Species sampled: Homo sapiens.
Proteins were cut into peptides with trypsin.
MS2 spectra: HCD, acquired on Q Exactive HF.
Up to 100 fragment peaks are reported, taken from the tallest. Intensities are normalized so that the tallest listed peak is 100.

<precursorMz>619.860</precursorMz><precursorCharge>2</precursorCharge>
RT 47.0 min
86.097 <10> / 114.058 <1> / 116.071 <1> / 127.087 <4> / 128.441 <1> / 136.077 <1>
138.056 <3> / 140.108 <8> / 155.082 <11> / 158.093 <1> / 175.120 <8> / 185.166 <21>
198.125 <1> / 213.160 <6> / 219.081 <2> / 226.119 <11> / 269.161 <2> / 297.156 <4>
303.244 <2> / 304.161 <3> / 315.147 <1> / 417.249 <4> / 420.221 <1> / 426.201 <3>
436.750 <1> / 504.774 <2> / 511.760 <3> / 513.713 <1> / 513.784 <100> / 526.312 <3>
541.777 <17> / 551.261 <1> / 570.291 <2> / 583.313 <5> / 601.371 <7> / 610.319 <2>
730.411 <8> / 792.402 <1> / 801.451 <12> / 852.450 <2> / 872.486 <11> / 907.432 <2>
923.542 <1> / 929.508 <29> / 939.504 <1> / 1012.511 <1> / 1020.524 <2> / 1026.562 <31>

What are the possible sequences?
VIPGAAEK[+56.0262]IER
ID confidence: 90%

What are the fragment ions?
175.120 = y1; 304.161 = y2; 417.249 = y3; 601.371 = y4; 730.411 = y5; 801.451 = y6; 872.486 = y7; 436.750 = y7++; 929.508 = y8; 1026.562 = y9; 513.784 = y9++; 213.160 = b2; 158.093 = y1-NH3; 504.774 = y9-H2O++; 185.166 = a2; 127.087 = int PG-CO; 155.082 = int PG; 226.119 = int PGA; 297.156 = int PGAA; 426.201 = int PGAAE; 610.319 = int PGAAEK[+56.0262]; 86.097 = imm(L/I)

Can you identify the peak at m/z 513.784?
The signal at m/z 513.784 corresponds to y9++, namely the last 9 residues (PGAAEKIER), charge 2+.

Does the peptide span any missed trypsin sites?
The peptide contains none.